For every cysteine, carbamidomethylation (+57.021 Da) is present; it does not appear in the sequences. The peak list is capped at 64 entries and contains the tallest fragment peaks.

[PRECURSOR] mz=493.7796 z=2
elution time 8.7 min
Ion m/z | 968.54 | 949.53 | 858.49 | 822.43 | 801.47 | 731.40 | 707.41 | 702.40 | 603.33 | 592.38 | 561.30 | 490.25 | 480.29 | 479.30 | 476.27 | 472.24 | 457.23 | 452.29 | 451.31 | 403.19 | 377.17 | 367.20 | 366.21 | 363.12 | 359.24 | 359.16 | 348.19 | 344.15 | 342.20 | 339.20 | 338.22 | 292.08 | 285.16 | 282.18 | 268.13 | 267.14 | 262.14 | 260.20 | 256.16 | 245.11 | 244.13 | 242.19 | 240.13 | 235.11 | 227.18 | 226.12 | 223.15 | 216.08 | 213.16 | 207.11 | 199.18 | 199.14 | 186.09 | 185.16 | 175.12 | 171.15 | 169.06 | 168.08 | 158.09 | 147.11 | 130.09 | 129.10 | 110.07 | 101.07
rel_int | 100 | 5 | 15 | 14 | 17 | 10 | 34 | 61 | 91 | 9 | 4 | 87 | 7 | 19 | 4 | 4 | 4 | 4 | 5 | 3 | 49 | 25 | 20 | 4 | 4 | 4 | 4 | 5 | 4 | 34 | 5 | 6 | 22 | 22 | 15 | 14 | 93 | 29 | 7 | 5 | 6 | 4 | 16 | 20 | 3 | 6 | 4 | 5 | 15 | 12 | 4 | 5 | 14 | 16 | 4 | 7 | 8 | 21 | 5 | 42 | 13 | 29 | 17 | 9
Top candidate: QGVVILDDK 0.99
Mods: none
Elemental formula: C43H75N11O15
Monoisotopic mass: 985.5444 Da
Intensity explained: 70%
Backbone bonds with an ion: 8 of 8
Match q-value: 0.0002
Order not shown by the fragments: none
Fragment annotation: y1 +K at 147.11; y2 +D at 262.14; y3 +D at 377.17; y4 +L at 490.25; y5 +I at 603.33; y6 +V at 702.40; y7 +V at 801.47; y8 +G at 858.49; b2 +QG at 186.09; b3 +V at 285.16; y1-18 at 129.10; y1-17 at 130.09; y2-18 at 244.13; y2-17 at 245.11; y3-18 at 359.16; y4-18 at 472.24; b2-18 at 168.08; b2-17 at 169.06; b3-18 at 267.14; b3-17 at 268.13; b4-18 at 366.21; b4-17 at 367.20; b5-18 at 479.30; b6-18 at 592.38; b7-18 at 707.41; b8-18 at 822.43; a1 at 101.07; a2 at 158.09; int VV-28 at 171.15; int VI-28 at 185.16; int VV at 199.14; int IL-28 at 199.18; int VI at 213.16; int IL at 227.18; int ILD at 342.20; int LDD at 344.15; int ILDD at 457.23

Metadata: Cleaved with trypsin. Which instrument? Orbitrap Fusion Lumos.